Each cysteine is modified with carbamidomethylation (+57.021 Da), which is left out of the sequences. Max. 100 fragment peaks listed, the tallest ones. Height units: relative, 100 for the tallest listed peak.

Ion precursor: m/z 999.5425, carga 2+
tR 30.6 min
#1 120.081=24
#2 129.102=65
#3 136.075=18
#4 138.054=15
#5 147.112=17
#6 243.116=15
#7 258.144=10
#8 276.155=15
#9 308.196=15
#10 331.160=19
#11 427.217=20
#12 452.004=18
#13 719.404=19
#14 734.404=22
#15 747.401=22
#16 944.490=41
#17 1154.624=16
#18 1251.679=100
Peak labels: 1251.679 y11, 129.102 y1-H2O, 944.490 y8, 120.081 immonium F, 747.401 b7, 427.217 int. PTLD, 719.404 a7, 331.160 b3, 147.112 y1, 1154.624 y10, 276.155 y2, 308.196 int. LPP, 258.144 y2-H2O
Proposed peptides:
1. KSDVGFLPPLPTLDLEEK [0.90]
Molecular formula: C92H148N20O29; Calculated mass: 1997.0721 Da; Matched intensity: 81%; Bonds covered: 6 of 17; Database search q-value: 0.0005; Species: Equus caballus; Precursor neutral mass: 1997.070 Da; Residues whose order the peaks leave open: K1-D3, V4-L7, P9-L10, P11-E16

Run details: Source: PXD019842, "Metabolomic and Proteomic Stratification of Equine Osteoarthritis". organism=Equus caballus. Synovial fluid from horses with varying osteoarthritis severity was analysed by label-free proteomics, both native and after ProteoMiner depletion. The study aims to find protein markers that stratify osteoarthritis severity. Recorded for this sample: material: synovial fluid; extract: ProteoMiner depleted. The enzyme used for digestion was trypsin. Tandem mass spectra were obtained on Q Exactive.